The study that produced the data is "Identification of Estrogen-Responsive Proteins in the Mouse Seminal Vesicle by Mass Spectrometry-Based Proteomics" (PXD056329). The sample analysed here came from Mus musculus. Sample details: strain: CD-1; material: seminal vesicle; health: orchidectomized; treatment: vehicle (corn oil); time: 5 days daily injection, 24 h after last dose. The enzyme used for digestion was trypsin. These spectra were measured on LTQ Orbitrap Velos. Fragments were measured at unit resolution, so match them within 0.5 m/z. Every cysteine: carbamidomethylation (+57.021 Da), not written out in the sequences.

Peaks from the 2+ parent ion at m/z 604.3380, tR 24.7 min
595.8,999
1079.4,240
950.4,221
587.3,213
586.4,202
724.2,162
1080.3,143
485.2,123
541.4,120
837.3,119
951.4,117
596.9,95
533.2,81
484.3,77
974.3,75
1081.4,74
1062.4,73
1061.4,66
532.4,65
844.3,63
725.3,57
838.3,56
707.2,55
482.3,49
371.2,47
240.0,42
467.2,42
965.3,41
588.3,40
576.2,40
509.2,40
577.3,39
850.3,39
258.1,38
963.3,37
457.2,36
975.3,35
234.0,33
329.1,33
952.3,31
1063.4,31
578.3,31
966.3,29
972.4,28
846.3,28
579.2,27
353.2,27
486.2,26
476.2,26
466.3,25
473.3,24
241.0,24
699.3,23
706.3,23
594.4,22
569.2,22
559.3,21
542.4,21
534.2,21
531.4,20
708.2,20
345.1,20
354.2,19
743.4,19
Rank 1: KELLQSFQSK
Confidence: 99%
Elemental formula: C54H90N14O17
Theoretical neutral mass: 1206.6608 Da
Precursor mass error: +0.5 ppm
Share of listed intensity explained: 39%
Bonds covered: 7 of 9
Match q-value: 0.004
Protein's organism: Mus musculus
Termini: one end was not made by the enzyme
Fragment matches: y2+ at 234.0; b2-H2O+ at 240.0; b2+ at 258.1; y3-NH3+ at 345.1; b3-H2O+ at 353.2; b3+ at 371.2; b4-H2O+ at 466.3; b4-NH3+ at 467.2; b4+ at 484.3; y4+ at 509.2; b6+ at 699.3; y6-H2O+ at 706.3; y6-NH3+ at 707.2; y6-NH3+ 13C at 708.2; y6+ at 724.2; y6+ 13C at 725.3; y7+ at 837.3; y7+ 13C at 838.3; b7+ at 846.3; y8+ at 950.4; y8+ 13C at 951.4; b8+ at 974.3; b8+ 13C at 975.3; y9-NH3+ at 1062.4; y9-NH3+ 13C at 1063.4; y9+ at 1079.4; y9+ 13C at 1080.3